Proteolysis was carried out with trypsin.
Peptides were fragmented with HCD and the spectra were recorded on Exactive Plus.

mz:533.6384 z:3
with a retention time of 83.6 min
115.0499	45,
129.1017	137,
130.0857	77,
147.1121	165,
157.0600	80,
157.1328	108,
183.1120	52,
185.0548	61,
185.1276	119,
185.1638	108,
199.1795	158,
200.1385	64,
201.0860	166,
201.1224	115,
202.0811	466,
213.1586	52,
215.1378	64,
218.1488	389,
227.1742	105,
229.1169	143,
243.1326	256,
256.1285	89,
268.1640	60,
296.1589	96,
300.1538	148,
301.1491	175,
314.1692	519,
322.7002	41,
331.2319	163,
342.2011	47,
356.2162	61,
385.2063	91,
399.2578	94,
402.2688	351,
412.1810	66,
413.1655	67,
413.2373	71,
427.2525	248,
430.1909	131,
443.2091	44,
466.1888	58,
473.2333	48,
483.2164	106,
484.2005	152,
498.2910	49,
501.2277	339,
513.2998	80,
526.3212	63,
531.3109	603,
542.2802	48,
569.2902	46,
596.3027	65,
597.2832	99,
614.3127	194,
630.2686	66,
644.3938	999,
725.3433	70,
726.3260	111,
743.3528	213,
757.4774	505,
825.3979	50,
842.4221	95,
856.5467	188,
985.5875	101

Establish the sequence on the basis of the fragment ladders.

Precursor at m/z 533.6384 and 3+, hence neutral mass 1597.893 Da.

The y series is read from the C-terminus and starts from water plus a proton (19.018):
y1 147.1121: +128.0943 = K
y2 218.1488: +71.0367 = A
y3 331.2319: +113.0831 = L/I
y4 402.2688: +71.0369 = A
y5 531.3109: +129.0421 = E
y6 644.3938: +113.0829 = L/I
y7 757.4774: +113.0836 = L/I
y8 856.5467: +99.0693 = V
y9 985.5875: +129.0408 = E
From the final y ion to the full peptide (MH+): 613.31 = an unresolved gap

From a start of one proton (1.007), the b ions read from the N-terminal end:
b2 202.0811: +201.0738 = possibly N + S
b3 301.1491: +99.0680 = V
b4 430.1909: +129.0418 = E
b5 501.2277: +71.0368 = A
b6 614.3127: +113.0850 = L/I
b7 743.3528: +129.0401 = E
b8 842.4221: +99.0693 = V

So far the sequence reads (201.0738 Da)VEALEVLLEALAK, with masses in place of the unread parts. L = Leu or Ile.

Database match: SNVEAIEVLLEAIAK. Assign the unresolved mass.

SN weighs 201.075, for the gap of 201.0738.
The whole peptide comes to 1597.893 Da, against 1597.893 measured.

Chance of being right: 0.99
Peaks accounted for: 147.1121 (y1), 218.1488 (y2), 331.2319 (y3), 402.2688 (y4), 531.3109 (y5), 644.3938 (y6), 322.7002 (y6²⁺), 757.4774 (y7), 856.5467 (y8), 985.5875 (y9), 202.0811 (b2), 301.1491 (b3), 430.1909 (b4), 501.2277 (b5), 614.3127 (b6), 743.3528 (b7), 842.4221 (b8), 129.1017 (y1-H2O), 130.0857 (y1-NH3), 200.1385 (y2-H2O), 201.1224 (y2-NH3), 513.2998 (y5-H2O), 185.0548 (b2-NH3), 412.1810 (b4-H2O), 413.1655 (b4-NH3), 483.2164 (b5-H2O), 484.2005 (b5-NH3), 596.3027 (b6-H2O), 597.2832 (b6-NH3), 725.3433 (b7-H2O), 726.3260 (b7-NH3), 825.3979 (b8-NH3), 473.2333 (a5), 157.1328 (int AI-CO), 185.1276 (int AI), 185.1638 (int VL-CO), 199.1795 (int LL-CO), 201.0860 (int EA), 213.1586 (int VL), 215.1378 (int IE-CO), 227.1742 (int LL), 229.1169 (int VE), 243.1326 (int IE), 296.1589 (int EAI-H2O), 300.1538 (int VEA), 314.1692 (int EAI), 342.2011 (int IEV), 356.2162 (int LLE), 385.2063 (int EAIA), 413.2373 (int VEAI), 427.2525 (int LLEA), 443.2091 (int EAIE)